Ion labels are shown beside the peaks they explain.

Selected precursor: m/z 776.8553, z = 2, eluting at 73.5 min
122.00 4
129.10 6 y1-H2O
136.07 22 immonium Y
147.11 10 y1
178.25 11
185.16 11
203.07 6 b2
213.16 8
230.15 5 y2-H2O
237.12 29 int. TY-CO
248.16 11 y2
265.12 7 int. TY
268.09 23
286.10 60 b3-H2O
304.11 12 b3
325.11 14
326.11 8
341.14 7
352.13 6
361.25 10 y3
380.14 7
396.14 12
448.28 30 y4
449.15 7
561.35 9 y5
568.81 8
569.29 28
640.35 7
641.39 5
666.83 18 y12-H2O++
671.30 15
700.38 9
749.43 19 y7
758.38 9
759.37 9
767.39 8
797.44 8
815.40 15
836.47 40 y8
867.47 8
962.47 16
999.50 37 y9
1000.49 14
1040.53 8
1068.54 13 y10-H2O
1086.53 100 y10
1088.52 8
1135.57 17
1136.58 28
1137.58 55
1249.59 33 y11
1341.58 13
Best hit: DSTYSM(diox)SSTLSLTK, 0.90
Modified residues: dioxidation on M6 | Elemental formula: C63H105N15O28S | Theoretical neutral mass: 1551.6974 Da | Error: -0.9 ppm | Intensity explained: 54% | Bonds covered: 11 of 13 | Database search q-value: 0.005 | Measured neutral mass: 1551.696 Da | Order not shown by the fragments: D1-S2, S8-T9

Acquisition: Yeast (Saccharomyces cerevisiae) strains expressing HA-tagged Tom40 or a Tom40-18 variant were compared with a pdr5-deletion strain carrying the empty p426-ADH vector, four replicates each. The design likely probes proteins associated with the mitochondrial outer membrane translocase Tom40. The sample: organism: Saccharomyces cerevisiae. Protein digestion was performed with trypsin. Precursor fragmentation: HCD.